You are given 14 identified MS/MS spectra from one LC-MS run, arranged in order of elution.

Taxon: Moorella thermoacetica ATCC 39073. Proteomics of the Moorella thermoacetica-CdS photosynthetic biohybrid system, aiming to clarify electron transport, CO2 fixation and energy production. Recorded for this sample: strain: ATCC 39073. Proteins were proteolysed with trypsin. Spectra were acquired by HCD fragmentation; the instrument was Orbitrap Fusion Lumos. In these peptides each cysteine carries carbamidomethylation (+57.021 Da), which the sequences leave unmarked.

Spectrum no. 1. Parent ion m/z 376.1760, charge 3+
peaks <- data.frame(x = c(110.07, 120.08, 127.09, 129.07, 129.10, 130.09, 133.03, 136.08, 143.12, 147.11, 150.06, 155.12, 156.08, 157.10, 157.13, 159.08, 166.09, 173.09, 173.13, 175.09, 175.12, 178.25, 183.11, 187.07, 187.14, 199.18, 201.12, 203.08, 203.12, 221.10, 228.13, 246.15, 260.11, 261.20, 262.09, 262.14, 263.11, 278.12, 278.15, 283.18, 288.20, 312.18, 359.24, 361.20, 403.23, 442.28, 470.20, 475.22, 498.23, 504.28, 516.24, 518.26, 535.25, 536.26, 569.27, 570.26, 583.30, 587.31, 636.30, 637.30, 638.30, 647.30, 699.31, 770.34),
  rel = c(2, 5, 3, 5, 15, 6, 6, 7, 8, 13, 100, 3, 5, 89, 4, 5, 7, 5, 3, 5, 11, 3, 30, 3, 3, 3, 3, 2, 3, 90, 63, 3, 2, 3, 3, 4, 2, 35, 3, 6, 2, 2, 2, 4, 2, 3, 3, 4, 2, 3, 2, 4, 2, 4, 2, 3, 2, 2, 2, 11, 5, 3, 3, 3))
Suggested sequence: GLDAAEEEHR
Reliability: 90%
Also possible: -
Intensity explained: 6%
Cleavages seen: 6 of 9
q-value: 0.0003
Taxon: Moorella thermoacetica
Measured neutral mass: 1125.506 Da
Peak assignments: 110.07 imm(H), 143.12 a2, 175.12 y1, 312.18 y2, 470.20 y8-NH3^2, 535.25 y9^2, 570.26 y4, 699.31 y5, 770.34 y6

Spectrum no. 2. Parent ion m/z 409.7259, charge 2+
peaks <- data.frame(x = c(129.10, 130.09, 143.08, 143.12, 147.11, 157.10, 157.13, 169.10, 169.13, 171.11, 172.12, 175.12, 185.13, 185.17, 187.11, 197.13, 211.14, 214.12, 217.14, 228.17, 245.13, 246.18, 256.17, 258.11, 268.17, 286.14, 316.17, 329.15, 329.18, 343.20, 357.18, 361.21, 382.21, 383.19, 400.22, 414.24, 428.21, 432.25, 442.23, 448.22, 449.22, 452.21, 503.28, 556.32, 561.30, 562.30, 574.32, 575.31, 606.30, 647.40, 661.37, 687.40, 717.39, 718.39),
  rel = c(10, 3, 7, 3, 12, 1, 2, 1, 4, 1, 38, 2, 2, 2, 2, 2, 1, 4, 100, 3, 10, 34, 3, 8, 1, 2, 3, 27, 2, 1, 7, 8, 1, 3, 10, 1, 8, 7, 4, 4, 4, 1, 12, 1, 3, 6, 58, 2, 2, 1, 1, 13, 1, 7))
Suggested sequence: MIAAADVK
Reliability: 99%
Also possible: -
Intensity explained: 73%
Cleavages seen: 7 of 7
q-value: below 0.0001
Measured neutral mass: 817.437 Da
Peak assignments: 129.10 y1-H2O, 130.09 y1-NH3, 143.08 int AA, 147.11 y1, 157.13 int IA-CO, 185.13 int IA, 214.12 int AAA, 217.14 a2, 228.17 y2-H2O, 245.13 b2, 246.18 y2, 258.11 int AAD, 286.14 int ADV, 316.17 b3, 329.15 int AAAD, 343.20 y3-H2O, 357.18 int AADV, 361.21 y3, 414.24 y4-H2O, 432.25 y4, 503.28 y5, 556.32 y6-H2O, 574.32 y6, 687.40 y7
Probable second peptide in the scan: VGVLGSER (2+, m/z 408.73): 157.10 b2, 175.12 y1, 256.17 b3, 448.22 y4, 561.30 y5, 717.39 y7

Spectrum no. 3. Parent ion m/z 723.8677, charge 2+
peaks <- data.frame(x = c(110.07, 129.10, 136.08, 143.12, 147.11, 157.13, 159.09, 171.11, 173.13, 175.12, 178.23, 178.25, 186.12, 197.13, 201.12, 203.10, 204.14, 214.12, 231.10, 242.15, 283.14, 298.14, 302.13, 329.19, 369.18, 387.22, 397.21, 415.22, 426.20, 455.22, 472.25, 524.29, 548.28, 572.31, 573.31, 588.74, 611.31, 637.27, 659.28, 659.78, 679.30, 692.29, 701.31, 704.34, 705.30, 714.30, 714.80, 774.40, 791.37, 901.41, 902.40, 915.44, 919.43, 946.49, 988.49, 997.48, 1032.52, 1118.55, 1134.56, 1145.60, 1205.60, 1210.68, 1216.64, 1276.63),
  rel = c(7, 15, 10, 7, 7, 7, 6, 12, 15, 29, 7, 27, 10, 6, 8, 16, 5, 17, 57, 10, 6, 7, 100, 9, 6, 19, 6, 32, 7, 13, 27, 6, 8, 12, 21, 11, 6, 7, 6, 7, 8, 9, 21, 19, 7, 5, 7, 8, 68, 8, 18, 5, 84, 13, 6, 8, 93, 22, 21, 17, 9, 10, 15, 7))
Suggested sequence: TEAIIQSMTPAER
Reliability: 99%
Also possible: -
Intensity explained: 58%
Cleavages seen: 8 of 12
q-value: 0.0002
Measured neutral mass: 1445.721 Da
Peak assignments: 175.12 y1, 203.10 a2, 231.10 b2, 298.14 int PAE, 302.13 b3, 387.22 a4, 397.21 b4-H2O, 415.22 b4, 455.22 y4-NH3, 472.25 y4, 704.34 y6, 791.37 y7, 901.41 y8-H2O, 902.40 y8-NH3, 919.43 y8, 1032.52 y9, 1145.60 y10, 1216.64 y11
Probable second peptide in the scan: VAAATSSEELEALR (2+, m/z 723.88): 171.11 b2, 242.15 b3, 946.49 y8, 1134.56 y10, 1205.60 y11, 1276.63 y12

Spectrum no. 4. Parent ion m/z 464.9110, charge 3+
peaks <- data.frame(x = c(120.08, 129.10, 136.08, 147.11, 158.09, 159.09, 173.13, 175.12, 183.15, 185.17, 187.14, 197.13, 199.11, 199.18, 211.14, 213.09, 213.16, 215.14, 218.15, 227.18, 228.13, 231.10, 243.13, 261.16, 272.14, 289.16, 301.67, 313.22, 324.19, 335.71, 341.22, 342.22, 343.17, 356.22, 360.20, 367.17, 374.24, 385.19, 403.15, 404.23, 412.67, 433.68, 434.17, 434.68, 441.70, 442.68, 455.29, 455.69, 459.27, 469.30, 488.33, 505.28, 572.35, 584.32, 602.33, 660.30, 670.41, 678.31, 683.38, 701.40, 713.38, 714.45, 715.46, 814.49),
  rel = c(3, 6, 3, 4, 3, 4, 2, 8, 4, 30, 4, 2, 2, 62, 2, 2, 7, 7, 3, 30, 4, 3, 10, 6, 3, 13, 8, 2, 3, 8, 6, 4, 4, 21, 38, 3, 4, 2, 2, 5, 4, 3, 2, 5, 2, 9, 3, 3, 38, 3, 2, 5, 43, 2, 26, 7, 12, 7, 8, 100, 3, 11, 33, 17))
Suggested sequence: FKDDATIPTWAK
Reliability: 90%
Also possible: -
Intensity explained: 12%
Cleavages seen: 6 of 11
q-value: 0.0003
Taxon: Moorella thermoacetica
Measured neutral mass: 1391.711 Da
Peak assignments: 120.08 imm(F), 129.10 y1-H2O, 147.11 y1, 159.09 imm(W), 218.15 y2, 301.67 y5^2, 404.23 y3, 505.28 y4, 584.32 y5-H2O, 602.33 y5, 660.30 b6-H2O, 678.31 b6
Probable second peptide in the scan: LLELVAGGR (2+, m/z 464.28): 175.12 y1, 227.18 b2, 289.16 y3, 356.22 b3, 360.20 y4, 459.27 y5, 469.30 b4, 572.35 y6, 701.40 y7

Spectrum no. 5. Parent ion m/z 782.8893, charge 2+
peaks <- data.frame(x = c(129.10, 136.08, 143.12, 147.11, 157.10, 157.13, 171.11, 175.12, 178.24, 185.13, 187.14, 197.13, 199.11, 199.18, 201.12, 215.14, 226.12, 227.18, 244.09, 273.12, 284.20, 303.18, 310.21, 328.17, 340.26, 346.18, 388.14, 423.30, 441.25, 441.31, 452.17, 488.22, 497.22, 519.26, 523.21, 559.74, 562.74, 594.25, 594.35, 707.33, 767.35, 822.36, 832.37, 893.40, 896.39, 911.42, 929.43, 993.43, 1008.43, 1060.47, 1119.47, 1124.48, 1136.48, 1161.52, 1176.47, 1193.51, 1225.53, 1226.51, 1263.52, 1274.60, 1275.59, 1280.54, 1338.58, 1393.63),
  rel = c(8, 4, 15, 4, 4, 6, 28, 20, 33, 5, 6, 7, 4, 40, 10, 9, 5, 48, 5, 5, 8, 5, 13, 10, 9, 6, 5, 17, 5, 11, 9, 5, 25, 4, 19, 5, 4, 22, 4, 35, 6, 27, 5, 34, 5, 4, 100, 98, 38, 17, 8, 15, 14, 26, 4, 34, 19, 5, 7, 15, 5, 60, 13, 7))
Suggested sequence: LILTMPETM[+15.9949]SQER
Reliability: 99%
Also possible: -
Intensity explained: 49%
Cleavages seen: 8 of 12
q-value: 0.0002
Measured neutral mass: 1563.764 Da
Peak assignments: 175.12 y1, 199.18 a2, 227.18 b2, 328.17 int LTM-H2O, 340.26 b3, 346.18 int LTM, 423.30 b4-H2O, 441.31 b4, 488.22 y8-H2O^2, 497.22 y8^2, 519.26 y4, 562.74 y9^2, 767.35 y6, 896.39 y7, 929.43 y8-CH4SO, 993.43 y8, 1060.47 y9-CH4SO, 1124.48 y9, 1161.52 y10-CH4SO, 1225.53 y10, 1274.60 y11-CH4SO, 1338.58 y11

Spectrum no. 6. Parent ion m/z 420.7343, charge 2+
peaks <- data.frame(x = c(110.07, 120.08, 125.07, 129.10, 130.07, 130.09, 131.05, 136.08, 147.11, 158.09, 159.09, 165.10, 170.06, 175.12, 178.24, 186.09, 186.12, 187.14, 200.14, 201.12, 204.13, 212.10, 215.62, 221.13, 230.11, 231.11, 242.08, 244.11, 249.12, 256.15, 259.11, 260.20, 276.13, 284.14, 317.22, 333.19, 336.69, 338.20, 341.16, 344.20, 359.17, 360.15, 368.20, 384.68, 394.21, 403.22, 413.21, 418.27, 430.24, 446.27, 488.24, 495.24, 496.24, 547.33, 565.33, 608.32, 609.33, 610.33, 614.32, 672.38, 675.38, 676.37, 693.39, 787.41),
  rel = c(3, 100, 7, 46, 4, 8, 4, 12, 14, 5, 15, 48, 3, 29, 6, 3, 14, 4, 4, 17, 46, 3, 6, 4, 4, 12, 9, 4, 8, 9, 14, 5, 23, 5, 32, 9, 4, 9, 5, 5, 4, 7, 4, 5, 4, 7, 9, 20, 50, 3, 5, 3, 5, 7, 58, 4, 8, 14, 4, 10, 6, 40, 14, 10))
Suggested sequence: FQFTLGK
Reliability: 99%
Also possible: -
Intensity explained: 57%
Cleavages seen: 6 of 6
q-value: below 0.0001
Measured neutral mass: 839.454 Da
Peak assignments: 120.08 imm(F), 129.10 y1-H2O, 130.09 y1-NH3, 147.11 y1, 186.12 y2-H2O, 201.12 y4-NH3^2, 204.13 y2, 221.13 int FT-CO, 231.11 int FT-H2O, 249.12 int FT, 259.11 b2-NH3, 276.13 b2, 317.22 y3, 338.20 y6-H2O^2, 418.27 y4, 547.33 y5-H2O, 565.33 y5, 675.38 y6-H2O, 676.37 y6-NH3, 693.39 y6

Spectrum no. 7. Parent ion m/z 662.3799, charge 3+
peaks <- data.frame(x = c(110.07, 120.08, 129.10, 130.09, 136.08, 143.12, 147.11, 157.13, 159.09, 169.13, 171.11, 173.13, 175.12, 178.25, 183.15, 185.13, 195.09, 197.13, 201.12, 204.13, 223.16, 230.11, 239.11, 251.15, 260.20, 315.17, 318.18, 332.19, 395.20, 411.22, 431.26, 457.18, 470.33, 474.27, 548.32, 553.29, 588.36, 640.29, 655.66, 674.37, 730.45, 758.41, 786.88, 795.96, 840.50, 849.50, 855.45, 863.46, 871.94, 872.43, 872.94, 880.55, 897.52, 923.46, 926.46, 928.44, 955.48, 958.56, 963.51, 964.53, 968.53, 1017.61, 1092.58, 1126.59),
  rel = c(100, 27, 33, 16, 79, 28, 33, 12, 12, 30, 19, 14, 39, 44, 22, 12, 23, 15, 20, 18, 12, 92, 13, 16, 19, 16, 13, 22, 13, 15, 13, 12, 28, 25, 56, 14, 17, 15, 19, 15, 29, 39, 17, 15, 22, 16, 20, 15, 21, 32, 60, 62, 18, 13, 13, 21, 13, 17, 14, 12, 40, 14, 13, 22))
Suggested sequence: HGVTPISYLHPALEPILK
Reliability: 90%
Also possible: -
Intensity explained: 37%
Cleavages seen: 8 of 17
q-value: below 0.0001
Measured neutral mass: 1984.118 Da
Peak assignments: 110.07 imm(H), 129.10 y1-H2O, 130.09 y1-NH3, 136.08 imm(Y), 147.11 y1, 195.09 b2, 260.20 y2, 395.20 b4, 411.22 int PALE, 470.33 y4, 553.29 b10^2, 674.37 b7-H2O, 758.41 b14^2, 795.96 y14^2, 855.45 b8, 863.46 b16^2, 880.55 y8, 968.53 b9, 1017.61 y9

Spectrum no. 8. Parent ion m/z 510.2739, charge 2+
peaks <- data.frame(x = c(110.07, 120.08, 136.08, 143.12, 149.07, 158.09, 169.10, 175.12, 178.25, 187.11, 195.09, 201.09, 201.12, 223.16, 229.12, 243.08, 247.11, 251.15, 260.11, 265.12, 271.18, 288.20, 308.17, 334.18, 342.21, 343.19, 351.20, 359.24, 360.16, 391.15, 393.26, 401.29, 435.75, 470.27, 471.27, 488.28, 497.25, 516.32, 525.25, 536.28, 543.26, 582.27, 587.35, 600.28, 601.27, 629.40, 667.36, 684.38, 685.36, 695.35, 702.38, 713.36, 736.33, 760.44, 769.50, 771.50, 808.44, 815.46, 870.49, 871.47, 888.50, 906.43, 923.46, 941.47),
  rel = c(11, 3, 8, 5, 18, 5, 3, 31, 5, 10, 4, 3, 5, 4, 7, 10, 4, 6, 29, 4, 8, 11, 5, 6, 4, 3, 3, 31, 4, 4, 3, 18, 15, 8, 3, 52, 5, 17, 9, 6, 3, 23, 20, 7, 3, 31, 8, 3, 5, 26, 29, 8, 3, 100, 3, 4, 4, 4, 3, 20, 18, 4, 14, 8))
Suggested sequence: MQMLDLIR
Reliability: 99%
Also possible: -
Intensity explained: 45%
Cleavages seen: 7 of 7
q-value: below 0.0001
Measured neutral mass: 1018.533 Da
Peak assignments: 158.09 y1-NH3, 175.12 y1, 201.12 int LD-CO, 229.12 int LD, 243.08 b2-NH3, 260.11 b2, 271.18 y2-NH3, 288.20 y2, 360.16 int MLD, 391.15 b3, 401.29 y3, 435.75 y7-H2O^2, 516.32 y4, 629.40 y5, 760.44 y6, 870.49 y7-H2O, 871.47 y7-NH3, 888.50 y7
Probable second peptide in the scan: EYLHGLIDVEALR (3+, m/z 509.94): 359.24 y3, 488.28 y4, 543.26 b4, 587.35 y5, 600.28 b5, 702.38 y6, 713.36 b6, 815.46 y7, 941.47 b8

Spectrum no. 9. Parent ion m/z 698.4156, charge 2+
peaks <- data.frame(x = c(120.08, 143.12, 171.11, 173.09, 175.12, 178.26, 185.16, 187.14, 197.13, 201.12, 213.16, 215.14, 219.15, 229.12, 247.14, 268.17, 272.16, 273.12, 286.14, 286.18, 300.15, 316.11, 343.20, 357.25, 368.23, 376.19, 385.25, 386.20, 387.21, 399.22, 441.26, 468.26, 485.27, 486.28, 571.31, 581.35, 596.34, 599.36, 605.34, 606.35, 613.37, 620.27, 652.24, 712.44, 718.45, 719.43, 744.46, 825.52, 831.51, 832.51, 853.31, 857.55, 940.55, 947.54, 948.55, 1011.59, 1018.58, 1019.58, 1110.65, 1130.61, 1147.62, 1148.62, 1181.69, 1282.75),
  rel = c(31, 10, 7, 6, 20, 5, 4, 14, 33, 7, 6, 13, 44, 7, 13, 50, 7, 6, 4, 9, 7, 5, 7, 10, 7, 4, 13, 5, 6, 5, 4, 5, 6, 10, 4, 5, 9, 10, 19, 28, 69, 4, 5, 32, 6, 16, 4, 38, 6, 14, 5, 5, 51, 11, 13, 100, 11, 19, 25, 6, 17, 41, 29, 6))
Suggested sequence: ITAVADLVPVLER
Reliability: 99%
Also possible: -
Intensity explained: 58%
Cleavages seen: 9 of 12
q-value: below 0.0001
Measured neutral mass: 1394.817 Da
Peak assignments: 143.12 int AV-CO, 171.11 int AV, 173.09 int TA, 175.12 y1, 185.16 int LV-CO, 187.14 a2, 197.13 b2-H2O, 201.12 int DL-CO, 213.16 int LV, 215.14 b2, 229.12 int DL, 268.17 b3-H2O, 272.16 int TAV, 286.14 int VAD, 286.18 b3, 300.15 int ADL, 343.20 int TAVA, 399.22 int VADL, 571.31 b6, 596.34 y5-NH3, 613.37 y5, 712.44 y6, 825.52 y7, 940.55 y8, 1011.59 y9, 1110.65 y10, 1181.69 y11, 1282.75 y12

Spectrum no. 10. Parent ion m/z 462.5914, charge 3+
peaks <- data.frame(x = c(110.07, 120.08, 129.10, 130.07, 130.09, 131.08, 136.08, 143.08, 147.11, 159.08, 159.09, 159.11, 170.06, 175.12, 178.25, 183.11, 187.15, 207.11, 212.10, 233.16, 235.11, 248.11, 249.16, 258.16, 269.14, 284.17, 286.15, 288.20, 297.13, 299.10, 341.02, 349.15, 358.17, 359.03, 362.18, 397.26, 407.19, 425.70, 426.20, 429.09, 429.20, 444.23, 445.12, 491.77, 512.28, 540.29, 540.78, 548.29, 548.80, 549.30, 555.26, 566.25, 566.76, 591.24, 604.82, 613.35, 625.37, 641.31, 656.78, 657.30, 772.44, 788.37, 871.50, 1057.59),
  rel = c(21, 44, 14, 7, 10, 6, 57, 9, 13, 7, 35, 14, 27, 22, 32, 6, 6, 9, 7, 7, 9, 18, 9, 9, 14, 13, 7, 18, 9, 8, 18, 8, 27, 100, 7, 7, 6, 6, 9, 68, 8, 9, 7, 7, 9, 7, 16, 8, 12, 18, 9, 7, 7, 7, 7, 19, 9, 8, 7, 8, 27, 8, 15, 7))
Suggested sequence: AASVWVFLDIHK
Reliability: 99%
Also possible: -
Intensity explained: 28%
Cleavages seen: 9 of 11
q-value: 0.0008
Measured neutral mass: 1384.752 Da
Peak assignments: 110.07 imm(H), 120.08 imm(F), 129.10 y1-H2O, 130.09 y1-NH3, 143.08 b2, 147.11 y1, 159.09 imm(W), 212.10 b3-H2O, 284.17 y2, 397.26 y3, 444.23 int ASVW, 512.28 y4, 613.35 y10-H2O^2, 625.37 y5, 772.44 y6, 871.50 y7, 1057.59 y8

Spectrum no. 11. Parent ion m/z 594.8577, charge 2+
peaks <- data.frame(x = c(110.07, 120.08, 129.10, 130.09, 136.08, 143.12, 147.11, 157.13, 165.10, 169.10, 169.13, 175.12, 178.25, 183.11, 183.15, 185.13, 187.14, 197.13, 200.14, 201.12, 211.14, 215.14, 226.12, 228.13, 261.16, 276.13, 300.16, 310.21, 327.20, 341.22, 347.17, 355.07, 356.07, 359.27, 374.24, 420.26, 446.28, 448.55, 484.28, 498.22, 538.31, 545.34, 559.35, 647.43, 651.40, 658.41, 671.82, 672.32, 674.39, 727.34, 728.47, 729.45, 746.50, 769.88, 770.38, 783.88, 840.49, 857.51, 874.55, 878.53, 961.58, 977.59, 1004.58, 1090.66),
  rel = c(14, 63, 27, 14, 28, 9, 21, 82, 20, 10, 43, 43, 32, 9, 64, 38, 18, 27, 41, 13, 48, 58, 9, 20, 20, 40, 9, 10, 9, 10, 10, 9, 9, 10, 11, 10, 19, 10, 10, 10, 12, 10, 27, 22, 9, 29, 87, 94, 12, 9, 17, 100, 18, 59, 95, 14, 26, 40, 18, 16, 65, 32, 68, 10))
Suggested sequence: NLSQVVLIFR
Reliability: 99%
Also possible: -
Intensity explained: 16%
Cleavages seen: 5 of 9
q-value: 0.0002
Measured neutral mass: 1187.701 Da
Peak assignments: 120.08 imm(F), 175.12 y1, 200.14 a2, 228.13 b2, 327.20 int QVV, 647.43 y5, 746.50 y6, 874.55 y7, 961.58 y8

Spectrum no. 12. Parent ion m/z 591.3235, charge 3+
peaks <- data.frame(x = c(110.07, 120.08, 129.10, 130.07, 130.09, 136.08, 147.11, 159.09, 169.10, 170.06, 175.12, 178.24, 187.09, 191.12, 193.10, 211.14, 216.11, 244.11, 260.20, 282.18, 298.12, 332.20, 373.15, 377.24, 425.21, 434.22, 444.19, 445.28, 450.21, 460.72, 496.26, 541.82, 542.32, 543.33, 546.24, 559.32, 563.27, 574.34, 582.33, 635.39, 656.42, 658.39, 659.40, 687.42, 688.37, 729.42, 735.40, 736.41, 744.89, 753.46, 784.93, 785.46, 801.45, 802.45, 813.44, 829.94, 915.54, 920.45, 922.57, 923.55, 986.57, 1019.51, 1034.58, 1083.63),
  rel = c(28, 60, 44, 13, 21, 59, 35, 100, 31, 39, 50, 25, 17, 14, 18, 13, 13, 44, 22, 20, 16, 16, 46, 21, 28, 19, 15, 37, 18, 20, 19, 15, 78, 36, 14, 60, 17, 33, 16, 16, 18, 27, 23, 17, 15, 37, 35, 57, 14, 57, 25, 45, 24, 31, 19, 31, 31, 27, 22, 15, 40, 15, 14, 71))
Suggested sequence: WQGMALYHALVLELK
Reliability: 90%
Also possible: -
Intensity explained: 25%
Cleavages seen: 6 of 14
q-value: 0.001
Taxon: Moorella thermoacetica
Measured neutral mass: 1770.949 Da
Peak assignments: 110.07 imm(H), 129.10 y1-H2O, 130.09 y1-NH3, 136.08 imm(Y), 147.11 y1, 159.09 imm(W), 260.20 y2, 298.12 b2-NH3, 543.33 y9^2, 635.39 y11^2, 729.42 y13^2, 784.93 y14-NH3^2, 813.44 b14^2, 922.57 y8

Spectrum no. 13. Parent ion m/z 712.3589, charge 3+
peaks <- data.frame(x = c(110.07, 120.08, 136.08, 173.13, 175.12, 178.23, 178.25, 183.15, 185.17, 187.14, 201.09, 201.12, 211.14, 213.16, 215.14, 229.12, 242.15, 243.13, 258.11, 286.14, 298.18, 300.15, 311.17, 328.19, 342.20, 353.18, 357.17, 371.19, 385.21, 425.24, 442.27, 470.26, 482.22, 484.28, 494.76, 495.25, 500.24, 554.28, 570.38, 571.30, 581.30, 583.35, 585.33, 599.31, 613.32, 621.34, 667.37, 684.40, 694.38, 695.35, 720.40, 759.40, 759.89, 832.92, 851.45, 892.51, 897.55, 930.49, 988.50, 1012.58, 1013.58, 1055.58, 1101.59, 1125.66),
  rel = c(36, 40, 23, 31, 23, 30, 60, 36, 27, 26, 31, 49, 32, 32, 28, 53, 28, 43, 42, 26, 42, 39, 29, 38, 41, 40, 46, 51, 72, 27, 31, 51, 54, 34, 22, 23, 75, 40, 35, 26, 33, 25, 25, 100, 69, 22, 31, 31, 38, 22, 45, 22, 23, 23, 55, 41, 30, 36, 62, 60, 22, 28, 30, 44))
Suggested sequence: QNLDFTSDILHMVELGFR
Reliability: 90%
Also possible: -
Intensity explained: 19%
Cleavages seen: 8 of 17
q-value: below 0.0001
Measured neutral mass: 2134.055 Da
Peak assignments: 110.07 imm(H), 120.08 imm(F), 175.12 y1, 311.17 y5^2, 494.76 y8^2, 495.25 y8^2 iso1, 621.34 y5, 720.40 y6, 759.40 y13^2, 759.89 y13^2 iso1, 832.92 y14^2, 851.45 y7, 988.50 y8, 1101.59 y9

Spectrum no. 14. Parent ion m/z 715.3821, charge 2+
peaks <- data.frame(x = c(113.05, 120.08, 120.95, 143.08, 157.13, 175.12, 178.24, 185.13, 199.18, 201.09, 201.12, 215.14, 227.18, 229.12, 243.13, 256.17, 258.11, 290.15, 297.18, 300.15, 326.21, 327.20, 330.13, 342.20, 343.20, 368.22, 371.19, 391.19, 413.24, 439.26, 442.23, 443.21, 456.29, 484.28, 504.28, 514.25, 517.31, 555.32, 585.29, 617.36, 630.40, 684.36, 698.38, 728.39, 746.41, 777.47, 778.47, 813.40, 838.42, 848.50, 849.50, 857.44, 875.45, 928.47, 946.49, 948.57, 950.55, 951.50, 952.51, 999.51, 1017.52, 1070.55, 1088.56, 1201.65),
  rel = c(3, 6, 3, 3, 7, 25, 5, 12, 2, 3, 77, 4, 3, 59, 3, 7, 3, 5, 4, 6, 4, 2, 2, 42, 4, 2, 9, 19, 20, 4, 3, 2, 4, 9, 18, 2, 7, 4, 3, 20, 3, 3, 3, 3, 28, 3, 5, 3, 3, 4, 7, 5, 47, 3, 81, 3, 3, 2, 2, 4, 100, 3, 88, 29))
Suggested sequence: DILAAAEELLTDR
Reliability: 99%
Also possible: -
Intensity explained: 87%
Cleavages seen: 11 of 12
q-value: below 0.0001
Measured neutral mass: 1428.750 Da
Peak assignments: 143.08 int AA, 157.13 int LA-CO, 175.12 y1, 185.13 int LA, 199.18 int IL-CO, 201.09 int AE, 201.12 a2, 215.14 int LT, 227.18 int IL, 229.12 b2, 243.13 int EL, 256.17 int LAA, 290.15 y2, 327.20 int LAAA, 330.13 int AEE, 342.20 b3, 391.19 y3, 413.24 b4, 443.21 int AEEL, 484.28 b5, 504.28 y4, 555.32 b6, 617.36 y5, 684.36 b7, 728.39 y6-H2O, 746.41 y6, 813.40 b8, 857.44 y7-H2O, 875.45 y7, 928.47 y8-H2O, 946.49 y8, 999.51 y9-H2O, 1017.52 y9, 1070.55 y10-H2O, 1088.56 y10, 1201.65 y11